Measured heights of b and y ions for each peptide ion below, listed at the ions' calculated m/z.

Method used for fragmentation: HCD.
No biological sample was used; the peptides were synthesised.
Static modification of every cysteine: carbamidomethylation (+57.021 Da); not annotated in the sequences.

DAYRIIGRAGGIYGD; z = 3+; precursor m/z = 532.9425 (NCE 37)
(134.0448, 100) = y1
(187.0713, 2) = b2
(191.0663, 57) = y2
(354.1296, 10) = y3
(473.2669, 6) = b8(2+)
(506.2358, 5) = b4
(508.7854, 5) = b9(2+)
(565.8069, 73) = b11(2+)
(619.3198, 4) = b5
(622.3489, 59) = b12(2+)
(703.8806, 28) = b13(2+)
(705.8781, 4) = y13(2+)
(732.3913, 24) = b14(2+)
(732.4039, 24) = b6
(865.4163, 2) = y9
(1130.6066, 4) = b11

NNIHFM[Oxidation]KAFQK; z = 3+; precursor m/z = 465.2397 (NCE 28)
(147.1128, 27) = y1
(229.0931, 34) = b2
(275.1714, 10) = y2
(342.1772, 4) = b3
(422.2398, 26) = y3
(458.2415, 24) = y7(2+)
(479.2361, 5) = b4
(493.2769, 32) = y4
(526.7709, 100) = y8(2+)
(583.3130, 69) = y9(2+)
(621.3719, 11) = y5
(624.3032, 3) = b10(2+)
(626.3045, 3) = b5
(640.3344, 58) = y10(2+)
(768.4073, 8) = y6
(773.3399, 3) = b6
(915.4757, 17) = y7

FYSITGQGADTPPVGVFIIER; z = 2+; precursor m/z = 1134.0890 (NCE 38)
(175.1190, 33) = y1
(304.1616, 16) = y2
(311.1390, 35) = b2
(398.1711, 30) = b3
(417.2456, 20) = y3
(530.3297, 12) = y4
(563.8346, 6) = y10(2+)
(677.3981, 16) = y5
(833.4880, 18) = y7
(932.5564, 4) = y8
(1029.6091, 21) = y9
(1126.6619, 100) = y10
(1227.7096, 46) = y11
(1342.7366, 15) = y12
(1413.7737, 7) = y13
(1470.7952, 25) = y14
(1655.8751, 12) = y16
(1756.9229, 7) = y17

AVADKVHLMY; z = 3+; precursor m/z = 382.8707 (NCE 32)
(171.1128, 63) = b2
(182.0812, 100) = y1
(242.1499, 3) = b3
(313.1216, 27) = y2
(361.2032, 12) = b7(2+)
(395.7177, 4) = y6(2+)
(453.2311, 3) = y7(2+)
(485.2718, 3) = b5
(488.7497, 4) = y8(2+)
(563.2646, 14) = y4
(584.3402, 8) = b6
(662.3331, 5) = y5
(721.3992, 29) = b7
(790.4280, 6) = y6
(905.4550, 7) = y7

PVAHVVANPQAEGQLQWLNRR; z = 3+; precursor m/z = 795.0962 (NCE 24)
(175.1190, 3) = y1
(197.1284, 8) = b2
(268.1656, 12) = b3
(405.2245, 30) = b4
(504.2929, 37) = b5
(585.8282, 7) = y9(2+)
(603.3613, 13) = b6
(650.3495, 2) = y10(2+)
(674.3984, 7) = b7
(788.4413, 7) = b8
(798.4237, 20) = y13(2+)
(855.4451, 19) = y14(2+)
(890.9637, 39) = y15(2+)
(940.4979, 100) = y16(2+)
(990.0321, 63) = y17(2+)
(1058.5615, 23) = y18(2+)
(1094.0801, 13) = y19(2+)
(1143.6144, 1) = y20(2+)

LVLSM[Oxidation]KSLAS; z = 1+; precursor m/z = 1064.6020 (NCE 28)
(213.1598, 15) = b2
(326.2438, 13) = b3
(413.2758, 15) = b4
(505.2980, 44) = y5
(560.3112, 24) = b5
(652.3334, 13) = y6
(688.4062, 34) = b6
(739.3655, 26) = y7
(775.4382, 62) = b7
(852.4495, 29) = y8
(888.5223, 58) = b8
(959.5594, 100) = b9

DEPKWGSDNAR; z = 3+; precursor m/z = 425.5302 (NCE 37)
(175.1190, 26) = y1
(245.0768, 12) = b2
(246.1561, 12) = y2
(357.1663, 2) = b6(2+)
(360.1990, 45) = y3
(458.1958, 4) = b8(2+)
(467.2305, 8) = y8(2+)
(475.2259, 15) = y4
(515.7569, 1) = y9(2+)
(562.2579, 13) = y5
(580.2782, 1) = y10(2+)
(619.2794, 60) = y6
(805.3588, 100) = y7
(933.4537, 9) = y8

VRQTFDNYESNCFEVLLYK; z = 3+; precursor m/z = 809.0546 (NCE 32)
(147.1128, 23) = y1
(256.1768, 8) = b2
(310.1761, 52) = y2
(384.2354, 6) = b3
(423.2602, 30) = y3
(431.2143, 5) = b7(2+)
(485.2831, 15) = b4
(512.7460, 12) = b8(2+)
(536.3442, 31) = y4
(577.2673, 4) = b9(2+)
(632.3515, 20) = b5
(635.4127, 24) = y5
(677.8047, 3) = b11(2+)
(747.3784, 56) = b6
(757.8201, 6) = b12(2+)
(764.4553, 24) = y6
(861.4213, 100) = b7
(911.5237, 35) = y7
(945.4098, 4) = b15(2+)
(1024.4846, 30) = b8
(1071.5543, 17) = y8
(1153.5272, 26) = b9
(1185.5973, 10) = y9
(1240.5593, 7) = b10
(1272.6293, 25) = y10
(1354.6022, 7) = b11
(1401.6719, 8) = y11

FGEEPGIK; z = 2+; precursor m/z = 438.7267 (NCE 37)
(147.1128, 27) = y1
(205.0972, 16) = b2
(260.1969, 14) = y2
(317.2183, 10) = y3
(414.2711, 100) = y4
(543.3137, 8) = y5
(672.3563, 6) = y6
(729.3777, 42) = y7

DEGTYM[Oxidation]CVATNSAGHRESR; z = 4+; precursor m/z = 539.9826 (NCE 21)
(245.0768, 28) = b2
(262.1510, 2) = y2
(302.0983, 3) = b3
(372.1831, 4) = y10(3+)
(395.8622, 4) = y11(3+)
(403.1460, 4) = b4
(428.8849, 2) = y12(3+)
(507.2472, 11) = y9(2+)
(531.2403, 29) = y14(3+)
(557.7711, 32) = y10(2+)
(585.5947, 17) = y15(3+)
(593.2896, 100) = y11(2+)
(619.2773, 8) = y16(3+)
(638.2845, 68) = y17(3+)
(642.8238, 12) = y12(2+)
(713.2447, 3) = b6
(722.8391, 12) = y13(2+)
(796.3568, 3) = y14(2+)
(873.2753, 8) = b7

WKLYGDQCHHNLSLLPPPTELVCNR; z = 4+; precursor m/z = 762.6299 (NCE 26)
(175.1190, 13) = y1
(274.6341, 6) = y4(2+)
(449.1925, 11) = y3
(543.2740, 27) = y9(2+)
(548.2609, 16) = y4
(591.8004, 92) = y10(2+)
(622.6420, 5) = b15(3+)
(720.3173, 5) = b11(2+)
(820.3754, 15) = b13(2+)
(876.9174, 48) = b14(2+)
(891.4353, 6) = y7
(891.4359, 6) = b7
(920.4526, 17) = b23(3+)
(933.4594, 100) = b15(2+)
(988.4880, 29) = y8
(1030.5122, 96) = b17(2+)
(1085.5408, 22) = y9
(1182.5936, 11) = y10

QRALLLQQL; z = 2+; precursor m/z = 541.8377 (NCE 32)
(132.1019, 10) = y1
(235.1477, 1) = b4(2+)
(260.1605, 19) = y2
(285.1670, 5) = b2
(291.6897, 4) = b5(2+)
(348.2318, 7) = b6(2+)
(356.2041, 3) = b3
(388.2191, 3) = y3
(412.2610, 5) = b7(2+)
(469.2881, 22) = b4
(476.2903, 4) = b8(2+)
(501.3031, 1) = y4
(582.3722, 100) = b5
(695.4563, 100) = b6
(823.5148, 82) = b7
(951.5734, 9) = b8

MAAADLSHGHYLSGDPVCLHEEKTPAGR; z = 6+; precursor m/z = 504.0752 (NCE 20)
(200.6188, 45) = y4(2+)
(203.0849, 36) = b2
(232.1404, 3) = y2
(251.1426, 14) = y5(2+)
(274.1220, 6) = b3
(303.1775, 9) = y3
(315.1901, 1) = y6(2+)
(342.1772, 1) = y9(3+)
(379.7114, 3) = y7(2+)
(385.5064, 6) = b11(3+)
(399.1842, 2) = b8(2+)
(400.2303, 44) = y4
(423.2011, 12) = b12(3+)
(433.2154, 3) = y11(3+)
(444.2327, 2) = y8(2+)
(452.2118, 7) = b13(3+)
(460.1860, 4) = b5
(466.2383, 1) = y12(3+)
(471.2190, 2) = b14(3+)
(498.5892, 100) = y13(3+)
(509.5613, 17) = b15(3+)
(512.7621, 15) = y9(2+)
(536.9315, 9) = y14(3+)
(541.9122, 4) = b16(3+)
(555.9386, 9) = y15(3+)
(569.3042, 11) = y10(2+)
(573.2701, 3) = b6
(577.7560, 18) = b11(2+)
(584.9493, 58) = y16(3+)
(622.6440, 7) = y17(3+)
(634.2980, 3) = b12(2+)
(649.3195, 45) = y11(2+)
(677.8141, 3) = b13(2+)
(747.3801, 20) = y13(2+)
(758.4155, 2) = y7
(763.8383, 14) = b15(2+)
(787.3782, 2) = y21(3+)
(797.3610, 13) = b8
(797.6879, 6) = b22(3+)
(804.8936, 2) = y14(2+)
(812.3646, 3) = b16(2+)
(833.4043, 3) = y15(2+)
(861.8989, 1) = b17(2+)
(876.9203, 7) = y16(2+)
(991.4414, 2) = b10